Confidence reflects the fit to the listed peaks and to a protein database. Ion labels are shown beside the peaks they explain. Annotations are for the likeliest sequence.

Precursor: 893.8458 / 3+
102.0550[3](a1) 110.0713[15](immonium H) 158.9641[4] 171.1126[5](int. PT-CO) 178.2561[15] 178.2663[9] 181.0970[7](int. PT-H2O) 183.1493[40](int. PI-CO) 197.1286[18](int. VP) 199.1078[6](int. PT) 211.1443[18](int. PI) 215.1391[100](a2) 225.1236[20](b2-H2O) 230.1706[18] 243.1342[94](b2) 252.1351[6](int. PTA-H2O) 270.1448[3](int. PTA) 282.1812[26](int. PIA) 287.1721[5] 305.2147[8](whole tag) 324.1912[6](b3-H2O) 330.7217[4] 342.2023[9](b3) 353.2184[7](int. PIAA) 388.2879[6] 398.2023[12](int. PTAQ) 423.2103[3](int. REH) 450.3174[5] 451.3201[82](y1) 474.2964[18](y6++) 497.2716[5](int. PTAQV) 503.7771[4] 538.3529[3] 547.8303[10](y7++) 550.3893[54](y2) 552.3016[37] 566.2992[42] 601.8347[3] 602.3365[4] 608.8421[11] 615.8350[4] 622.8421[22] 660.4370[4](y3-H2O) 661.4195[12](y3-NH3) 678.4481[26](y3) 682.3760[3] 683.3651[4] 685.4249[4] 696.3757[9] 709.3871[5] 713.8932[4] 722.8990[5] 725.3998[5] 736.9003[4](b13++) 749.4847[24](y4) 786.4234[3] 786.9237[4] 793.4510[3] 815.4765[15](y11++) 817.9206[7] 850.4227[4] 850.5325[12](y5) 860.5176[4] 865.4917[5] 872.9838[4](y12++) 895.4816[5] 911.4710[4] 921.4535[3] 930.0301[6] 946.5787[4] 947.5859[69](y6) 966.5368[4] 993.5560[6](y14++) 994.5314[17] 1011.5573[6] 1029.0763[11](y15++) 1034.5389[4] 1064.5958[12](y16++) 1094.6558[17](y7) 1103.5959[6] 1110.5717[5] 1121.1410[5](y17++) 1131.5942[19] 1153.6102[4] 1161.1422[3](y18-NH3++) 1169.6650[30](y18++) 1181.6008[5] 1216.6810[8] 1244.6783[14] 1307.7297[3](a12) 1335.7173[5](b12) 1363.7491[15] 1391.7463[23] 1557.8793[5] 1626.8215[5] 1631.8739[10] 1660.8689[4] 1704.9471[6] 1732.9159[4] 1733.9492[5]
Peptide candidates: {"ELVPIAAQLDREHLFPTAQVK[TMTpro]": "very strong"}
Mods: a TMTpro tag on K21 | Elemental formula: C116[13C]7H200N30[15N]2O34 | Calculated mass: 2678.5080 Da | Precursor error: +2.8 ppm | Intensity explained: 65% | Source protein: Short-chain specific acyl-CoA dehydrogenase, mitochondrial (Acads, Q07417) | Protein positions: 52-72 | Species: Mus musculus | Observed mass: 2678.516 Da

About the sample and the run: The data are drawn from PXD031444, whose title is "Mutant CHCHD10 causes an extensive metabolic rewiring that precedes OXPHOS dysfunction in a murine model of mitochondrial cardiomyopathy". Origin (species): Mus musculus. Protease used: trypsin. These are HCD spectra acquired on Orbitrap Fusion Lumos.